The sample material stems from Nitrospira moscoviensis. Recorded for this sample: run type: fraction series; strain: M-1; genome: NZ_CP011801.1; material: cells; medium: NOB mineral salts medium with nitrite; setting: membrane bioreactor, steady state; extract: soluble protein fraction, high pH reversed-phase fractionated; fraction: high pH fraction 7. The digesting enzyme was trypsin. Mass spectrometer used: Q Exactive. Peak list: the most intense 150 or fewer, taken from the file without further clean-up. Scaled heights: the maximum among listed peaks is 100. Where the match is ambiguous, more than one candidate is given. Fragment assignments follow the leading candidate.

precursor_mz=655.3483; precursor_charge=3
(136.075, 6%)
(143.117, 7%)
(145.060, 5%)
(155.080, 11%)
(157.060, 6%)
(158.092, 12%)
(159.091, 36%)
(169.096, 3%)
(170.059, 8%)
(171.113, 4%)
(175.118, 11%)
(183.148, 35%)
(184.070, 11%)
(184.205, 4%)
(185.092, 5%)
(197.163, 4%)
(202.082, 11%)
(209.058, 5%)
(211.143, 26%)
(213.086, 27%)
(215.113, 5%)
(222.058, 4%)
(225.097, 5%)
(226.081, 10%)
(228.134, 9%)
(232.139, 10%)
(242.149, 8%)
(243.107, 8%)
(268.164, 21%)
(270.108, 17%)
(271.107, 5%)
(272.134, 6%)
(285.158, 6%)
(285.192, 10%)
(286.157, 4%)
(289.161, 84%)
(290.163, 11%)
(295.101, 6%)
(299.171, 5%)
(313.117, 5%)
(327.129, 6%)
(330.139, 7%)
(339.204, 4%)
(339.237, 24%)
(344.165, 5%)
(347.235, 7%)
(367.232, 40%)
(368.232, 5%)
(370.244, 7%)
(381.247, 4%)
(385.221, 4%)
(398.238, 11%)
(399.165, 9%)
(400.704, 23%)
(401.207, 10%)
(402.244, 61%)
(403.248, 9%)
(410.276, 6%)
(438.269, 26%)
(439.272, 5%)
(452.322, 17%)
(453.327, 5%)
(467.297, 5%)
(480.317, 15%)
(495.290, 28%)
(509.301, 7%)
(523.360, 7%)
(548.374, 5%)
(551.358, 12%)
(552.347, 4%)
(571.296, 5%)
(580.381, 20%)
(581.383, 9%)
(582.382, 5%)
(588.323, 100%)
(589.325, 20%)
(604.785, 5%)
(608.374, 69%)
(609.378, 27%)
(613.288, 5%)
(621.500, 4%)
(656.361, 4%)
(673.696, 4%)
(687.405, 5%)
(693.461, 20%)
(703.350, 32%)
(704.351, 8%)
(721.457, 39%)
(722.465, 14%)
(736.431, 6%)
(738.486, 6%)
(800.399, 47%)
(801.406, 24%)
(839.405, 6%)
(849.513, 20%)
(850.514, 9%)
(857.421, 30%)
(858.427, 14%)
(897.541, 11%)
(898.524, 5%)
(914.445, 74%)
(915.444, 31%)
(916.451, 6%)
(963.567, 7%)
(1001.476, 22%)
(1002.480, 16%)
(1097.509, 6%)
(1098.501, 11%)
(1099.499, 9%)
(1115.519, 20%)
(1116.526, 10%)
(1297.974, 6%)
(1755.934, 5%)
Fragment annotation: y1 +R at 175.118; y2 +G at 232.139; y3 +G at 289.161; y4 +L at 402.244; y5 +W at 588.323; y6 +D at 703.350; y7 +P at 800.399; y7++ at 400.704; y8 +G at 857.421; y9 +G at 914.445; y10 +S at 1001.476; y11 +N at 1115.519; b2 +IP at 211.143; b4 +LG at 381.247; b5 +V at 480.317; b6 +A at 551.358; b7 +G at 608.374; b8 +I at 721.457; b9 +Q at 849.513; y1-NH3 at 158.092; y2-NH3 at 215.113; y3-NH3 at 272.134; y4-NH3 at 385.221; y5-NH3 at 571.296; y8-H2O at 839.405; y11-H2O at 1097.509; y11-NH3 at 1098.501; y12-H2O++ at 613.288; a2 at 183.148; a5 at 452.322; a6 at 523.360; a7 at 580.381; a8 at 693.461; int(LG-CO) at 143.117; int(SG) at 145.060; int(GP) at 155.080; int(LG) at 171.113; int(NS-H2O) at 184.070; int(PD-CO) at 185.092; int(NS) at 202.082; int(PD) at 213.086; int(GVA) at 228.134; int(IQ) at 242.149; int(QN) at 243.107; int(PLG) at 268.164; int(GPD) at 270.108; int(GIQ) at 299.171; int(GGPD) at 327.129; int(QNS) at 330.139; int(PLGV) at 367.232; int(PDW) at 399.165; int(PLGVA) at 438.269; int(PLGVAG) at 495.290; immonium W at 159.091; y3 isotope at 290.163; int(PLGV) isotope at 368.232; y7++ isotope at 401.207; y4 isotope at 403.248; int(PLGVA) isotope at 439.272; a5 isotope at 453.327; a7 isotope at 581.383; a7 2nd isotope at 582.382; y5 isotope at 589.325; b7 isotope at 609.378; y6 isotope at 704.351; b8 isotope at 722.465; y7 isotope at 801.406; b9 isotope at 850.514; y8 isotope at 858.427; y9 isotope at 915.444; y9 2nd isotope at 916.451; y10 isotope at 1002.480; y11-NH3 isotope at 1099.499; y11 isotope at 1116.526
Proposed peptide: IPLGVAGIQNSGGPDWLGGR, 99%
PTMs: none
Molecular formula: C87H138N26O26
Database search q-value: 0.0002
Protein: Protein TolB (tolB, A0A0K2GGW8)
Protein positions: 40-59
Observed mass: 1963.023 Da
Order taken from the database: I1-P2, L3-G4